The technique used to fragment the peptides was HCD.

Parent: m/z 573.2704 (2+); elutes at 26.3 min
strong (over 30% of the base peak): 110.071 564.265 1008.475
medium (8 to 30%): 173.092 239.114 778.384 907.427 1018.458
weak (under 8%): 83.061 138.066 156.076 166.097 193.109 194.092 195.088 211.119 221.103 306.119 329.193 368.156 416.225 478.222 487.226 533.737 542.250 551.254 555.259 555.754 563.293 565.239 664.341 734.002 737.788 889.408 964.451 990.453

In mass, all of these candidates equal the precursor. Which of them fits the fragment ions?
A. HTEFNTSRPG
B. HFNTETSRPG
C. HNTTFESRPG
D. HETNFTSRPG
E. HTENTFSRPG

Answer E: HTENTFSRPG. The matched b and y ions number 9 for A, 5 for B, 5 for C, 8 for D and 11 for E.

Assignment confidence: near certain, 99%
Matched peaks: H immonium = 110.071, y2 = 173.092, a2 = 211.119, b2-H2O = 221.103, b2 = 239.114, y3 = 329.193, b3 = 368.156, y4 = 416.225, b8-H2O 2+ = 478.222, b8 2+ = 487.226, y5 = 563.293, precursor-H2O 2+ = 564.265, b5-H2O = 565.239, y6 = 664.341, y7 = 778.384, y8-H2O = 889.408, y8 = 907.427, y9 = 1008.475